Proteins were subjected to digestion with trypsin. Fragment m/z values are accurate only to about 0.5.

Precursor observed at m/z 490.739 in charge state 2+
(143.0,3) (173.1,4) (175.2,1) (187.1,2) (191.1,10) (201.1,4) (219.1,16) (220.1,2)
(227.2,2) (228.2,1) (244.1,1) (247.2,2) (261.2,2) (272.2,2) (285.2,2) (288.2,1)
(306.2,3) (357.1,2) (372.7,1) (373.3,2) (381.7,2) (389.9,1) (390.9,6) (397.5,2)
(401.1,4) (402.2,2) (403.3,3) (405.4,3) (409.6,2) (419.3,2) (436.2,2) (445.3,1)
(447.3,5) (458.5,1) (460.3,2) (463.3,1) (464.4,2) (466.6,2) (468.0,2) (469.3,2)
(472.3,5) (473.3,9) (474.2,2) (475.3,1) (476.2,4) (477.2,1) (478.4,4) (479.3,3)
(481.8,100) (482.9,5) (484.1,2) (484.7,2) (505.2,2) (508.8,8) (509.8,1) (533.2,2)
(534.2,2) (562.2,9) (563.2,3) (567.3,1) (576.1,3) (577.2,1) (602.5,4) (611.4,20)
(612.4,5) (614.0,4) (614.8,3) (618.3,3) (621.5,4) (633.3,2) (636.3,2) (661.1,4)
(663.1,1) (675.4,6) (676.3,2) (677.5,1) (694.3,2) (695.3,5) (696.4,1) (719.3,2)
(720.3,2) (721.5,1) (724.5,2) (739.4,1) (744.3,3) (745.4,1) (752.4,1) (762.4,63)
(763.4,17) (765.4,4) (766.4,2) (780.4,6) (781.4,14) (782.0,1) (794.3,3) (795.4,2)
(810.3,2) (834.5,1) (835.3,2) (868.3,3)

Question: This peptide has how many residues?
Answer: 9 residues.

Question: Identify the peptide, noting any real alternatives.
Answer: SMSLDSVNK
Estimated confidence: 99%

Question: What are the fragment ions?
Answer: 191.1 (a2), 201.1 (b2-H2O), 219.1 (b2), 261.2 (y2), 306.2 (b3), 401.1 (b4-H2O), 419.3 (b4), 481.8 (prec-H2O 2+), 534.2 (b5), 562.2 (y5), 563.2 (y5 isotope), 675.4 (y6), 676.3 (y6 isotope), 744.3 (y7-H2O), 745.4 (y7-H2O isotope), 762.4 (y7), 763.4 (y7 isotope)

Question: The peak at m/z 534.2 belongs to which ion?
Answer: At m/z 534.2: b5, corresponding to the first 5 residues (SMSLD), charge 1+.

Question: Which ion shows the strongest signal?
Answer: m/z 481.8 is prec-H2O 2+: the whole peptide after loss of water.

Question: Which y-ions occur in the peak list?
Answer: y2, y5, y6 and y7.